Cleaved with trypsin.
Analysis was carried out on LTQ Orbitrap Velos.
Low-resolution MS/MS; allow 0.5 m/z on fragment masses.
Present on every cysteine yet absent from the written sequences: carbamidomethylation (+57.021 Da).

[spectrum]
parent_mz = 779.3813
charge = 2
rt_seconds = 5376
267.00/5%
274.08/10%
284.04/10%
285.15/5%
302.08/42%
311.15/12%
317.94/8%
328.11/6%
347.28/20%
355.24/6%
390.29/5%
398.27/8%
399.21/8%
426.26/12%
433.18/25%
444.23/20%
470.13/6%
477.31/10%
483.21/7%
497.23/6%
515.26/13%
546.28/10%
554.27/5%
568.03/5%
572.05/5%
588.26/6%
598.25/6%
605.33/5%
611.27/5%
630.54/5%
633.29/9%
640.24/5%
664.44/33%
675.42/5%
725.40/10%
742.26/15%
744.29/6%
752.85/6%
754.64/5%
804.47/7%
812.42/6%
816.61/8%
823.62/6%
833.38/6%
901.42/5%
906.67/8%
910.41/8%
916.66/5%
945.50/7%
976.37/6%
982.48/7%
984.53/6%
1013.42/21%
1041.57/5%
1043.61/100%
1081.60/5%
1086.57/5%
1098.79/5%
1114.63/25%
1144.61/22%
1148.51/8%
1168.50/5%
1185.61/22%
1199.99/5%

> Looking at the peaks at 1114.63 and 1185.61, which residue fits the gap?
The distance between the peaks is 70.98, which fits the residue mass of alanine (A), 71.04.

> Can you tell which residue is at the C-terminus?
R (arginine).

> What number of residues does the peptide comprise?
Length: 17 residues.

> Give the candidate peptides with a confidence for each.
DDAAAAPAAEVVSSAGR (0.99)

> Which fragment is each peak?
| m/z | ion |
|---|---|
| 274.08 | a3 |
| 284.04 | b3-H2O |
| 302.08 | b3 |
| 355.24 | b4-H2O |
| 390.29 | y4 |
| 426.26 | b5-H2O |
| 444.23 | b5 |
| 477.31 | y5 |
| 497.23 | b6-H2O |
| 515.26 | b6 |
| 664.44 | y15 2+ |
| 675.42 | y7 |
| 804.47 | y8 |
| 982.48 | b11 |
| 1043.61 | y11 |
| 1081.60 | b12 |
| 1114.63 | y12 |
| 1168.50 | b13 |
| 1185.61 | y13 |

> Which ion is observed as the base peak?
m/z 1043.61 is due to y11, that is, the last 11 residues (PAAEVVSSAGR), charge 1+.

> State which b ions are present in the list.
b3, b5, b6, b11, b12 and b13.